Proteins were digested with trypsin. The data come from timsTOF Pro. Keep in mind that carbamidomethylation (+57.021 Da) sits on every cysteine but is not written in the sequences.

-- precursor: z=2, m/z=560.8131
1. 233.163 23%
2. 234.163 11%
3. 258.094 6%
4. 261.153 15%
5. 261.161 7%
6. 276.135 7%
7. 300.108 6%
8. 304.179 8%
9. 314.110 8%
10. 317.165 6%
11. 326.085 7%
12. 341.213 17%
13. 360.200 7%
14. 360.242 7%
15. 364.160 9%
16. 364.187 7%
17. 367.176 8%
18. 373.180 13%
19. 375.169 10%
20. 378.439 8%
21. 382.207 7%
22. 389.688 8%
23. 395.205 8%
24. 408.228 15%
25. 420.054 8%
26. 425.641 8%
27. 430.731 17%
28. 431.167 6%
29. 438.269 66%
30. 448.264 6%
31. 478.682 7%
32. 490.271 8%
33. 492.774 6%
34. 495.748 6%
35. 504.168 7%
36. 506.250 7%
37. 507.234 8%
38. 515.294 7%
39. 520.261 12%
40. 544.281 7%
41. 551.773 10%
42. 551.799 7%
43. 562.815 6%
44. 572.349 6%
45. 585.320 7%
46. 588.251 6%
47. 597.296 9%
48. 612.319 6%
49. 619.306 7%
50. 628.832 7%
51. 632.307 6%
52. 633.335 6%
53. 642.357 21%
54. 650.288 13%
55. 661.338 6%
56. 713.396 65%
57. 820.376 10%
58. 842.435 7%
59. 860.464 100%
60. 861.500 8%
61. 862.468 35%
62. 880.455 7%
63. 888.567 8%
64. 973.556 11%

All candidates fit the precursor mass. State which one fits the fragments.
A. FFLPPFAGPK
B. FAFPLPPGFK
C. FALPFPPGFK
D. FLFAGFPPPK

FLFAGFPPPK, option D. Per candidate, the matched b and y ions number 3 for A, 2 for B, 2 for C and 9 for D.

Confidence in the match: confident, 99%
Matched peaks: 233.163 -> a2; 261.161 -> b2; 276.135 -> int. FAG; 341.213 -> y3; 408.228 -> b3; 430.731 -> y8 2+; 438.269 -> y4; 551.799 -> p-H2O 2+; 642.357 -> y6; 713.396 -> y7; 860.464 -> y8; 973.556 -> y9